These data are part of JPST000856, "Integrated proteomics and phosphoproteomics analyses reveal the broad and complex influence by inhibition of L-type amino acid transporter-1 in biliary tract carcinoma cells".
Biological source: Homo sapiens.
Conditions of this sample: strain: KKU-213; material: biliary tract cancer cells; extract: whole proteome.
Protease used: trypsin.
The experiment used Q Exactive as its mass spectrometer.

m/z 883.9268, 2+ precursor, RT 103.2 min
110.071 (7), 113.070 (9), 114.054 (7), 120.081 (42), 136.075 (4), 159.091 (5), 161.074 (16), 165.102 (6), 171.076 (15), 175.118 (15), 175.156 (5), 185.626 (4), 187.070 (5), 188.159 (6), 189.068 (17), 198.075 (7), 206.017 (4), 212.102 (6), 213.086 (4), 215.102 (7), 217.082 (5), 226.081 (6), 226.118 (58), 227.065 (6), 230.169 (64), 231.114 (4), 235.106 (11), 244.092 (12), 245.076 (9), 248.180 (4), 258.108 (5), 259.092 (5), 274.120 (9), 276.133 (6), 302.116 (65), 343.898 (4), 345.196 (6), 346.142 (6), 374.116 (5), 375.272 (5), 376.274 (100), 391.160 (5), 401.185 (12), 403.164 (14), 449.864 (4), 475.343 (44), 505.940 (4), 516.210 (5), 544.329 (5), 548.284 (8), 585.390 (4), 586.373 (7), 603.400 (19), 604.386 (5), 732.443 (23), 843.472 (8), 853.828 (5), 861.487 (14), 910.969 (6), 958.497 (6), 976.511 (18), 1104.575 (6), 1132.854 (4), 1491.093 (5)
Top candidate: [Acetyl]-AGMVDFQDEEQVK[TMT6plex]
Certainty: confident, 99%
Modifications: acetylation on the N-terminus and a TMT 6/10/11-plex tag on K13 | Elemental formula: C73[13C]4H120N17[15N]O27S | Protein match: Cytochrome c oxidase assembly factor 7 (COA7, Q96BR5) | Location: 2-14 | Measured neutral mass: 1765.839 Da
Peak assignments:
ion	m/z
y1+	376.274
b3+	302.116
intact tag	230.169
y2+	475.343
imm. F	120.081
y4+	732.443
y3+	603.400
y6+	976.511
int GM	189.068
int GM-CO	161.074
b2+	171.076
int GMVD	403.164
y5+	861.487
int QD	244.092
b4+	401.185
int DE	245.076
a3+	274.120
y5-H2O+	843.472
y3-NH3+	586.373
int VD	215.102
b1+	114.054
int MVD	346.142
y7+	1104.575
int DE-H2O	227.065
y6-H2O+	958.497
int FQ	276.133
int DE-CO	217.082
int EE	259.092
int DEE	374.116
b5+	516.210
int EQ	258.108
int DFQ	391.160
y3-H2O+	585.390
int MV	231.114